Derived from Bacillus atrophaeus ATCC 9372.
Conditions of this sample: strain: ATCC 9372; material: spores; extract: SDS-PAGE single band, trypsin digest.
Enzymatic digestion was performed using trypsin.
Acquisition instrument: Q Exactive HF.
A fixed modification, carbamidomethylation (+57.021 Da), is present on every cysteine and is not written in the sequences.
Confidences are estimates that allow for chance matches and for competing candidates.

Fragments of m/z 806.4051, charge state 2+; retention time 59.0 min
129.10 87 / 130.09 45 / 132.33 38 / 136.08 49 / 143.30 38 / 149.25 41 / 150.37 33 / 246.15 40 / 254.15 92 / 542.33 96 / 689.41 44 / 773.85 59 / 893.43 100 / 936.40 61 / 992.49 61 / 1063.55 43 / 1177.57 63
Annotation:
- y7, 893.43
- y8, 992.49
- y9, 1063.55
- y10, 1177.57
- y1-H2O, 129.10
- y1-NH3, 130.09
- b3-H2O, 254.15
- immonium Y, 136.08
ID: ASIYNAVTLKDCEK, probability 90%
Formula: C69H114N18O24S | Theoretical neutral mass: 1610.7974 Da | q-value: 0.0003 | Protein: Phosphoserine aminotransferase (serC, A0ABN3Z8H9) | Protein positions: 333-346 | Precursor neutral mass: 1610.796 Da